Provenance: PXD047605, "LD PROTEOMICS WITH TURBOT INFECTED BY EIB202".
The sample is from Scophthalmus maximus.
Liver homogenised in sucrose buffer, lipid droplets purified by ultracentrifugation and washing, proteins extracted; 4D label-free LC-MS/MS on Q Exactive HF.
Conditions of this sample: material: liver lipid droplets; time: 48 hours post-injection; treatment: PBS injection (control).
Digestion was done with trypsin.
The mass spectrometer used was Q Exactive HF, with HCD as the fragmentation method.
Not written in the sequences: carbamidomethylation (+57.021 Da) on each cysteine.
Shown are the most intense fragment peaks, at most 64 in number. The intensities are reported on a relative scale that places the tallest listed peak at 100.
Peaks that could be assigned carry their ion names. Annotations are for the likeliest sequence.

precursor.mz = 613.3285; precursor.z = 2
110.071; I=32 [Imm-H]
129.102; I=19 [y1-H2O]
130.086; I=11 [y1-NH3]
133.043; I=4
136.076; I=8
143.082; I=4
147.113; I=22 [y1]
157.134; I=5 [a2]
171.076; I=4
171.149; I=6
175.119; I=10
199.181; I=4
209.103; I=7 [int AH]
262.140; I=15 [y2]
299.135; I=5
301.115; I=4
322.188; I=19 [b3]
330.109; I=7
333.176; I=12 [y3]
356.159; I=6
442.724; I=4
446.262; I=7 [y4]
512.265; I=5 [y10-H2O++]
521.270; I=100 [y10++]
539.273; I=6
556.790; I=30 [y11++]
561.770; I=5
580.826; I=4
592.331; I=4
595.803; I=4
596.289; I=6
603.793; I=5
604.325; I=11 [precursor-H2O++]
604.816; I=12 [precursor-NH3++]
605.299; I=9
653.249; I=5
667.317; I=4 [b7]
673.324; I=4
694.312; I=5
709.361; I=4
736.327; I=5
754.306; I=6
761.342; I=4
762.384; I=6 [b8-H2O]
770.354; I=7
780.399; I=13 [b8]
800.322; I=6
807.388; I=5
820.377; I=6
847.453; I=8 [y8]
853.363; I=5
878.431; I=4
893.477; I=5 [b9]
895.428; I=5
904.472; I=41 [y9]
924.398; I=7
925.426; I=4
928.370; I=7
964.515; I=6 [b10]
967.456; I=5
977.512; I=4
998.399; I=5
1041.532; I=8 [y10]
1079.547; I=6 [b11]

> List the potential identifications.
IAHGNSSILADK - near certain, 99%

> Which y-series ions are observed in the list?
y1, y2, y3, y4, y8, y9, y10 and y11.

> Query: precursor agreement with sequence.
The error is -3.1 ppm relative to the theoretical m/z of 613.3304.

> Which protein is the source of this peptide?
C-1-tetrahydrofolate synthase, cytoplasmic (F2P81_003666, A0A6A4TJ41), residues 634 to 645 (other genes whose proteins hold it: 1).

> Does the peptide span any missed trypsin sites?
Zero missed sites.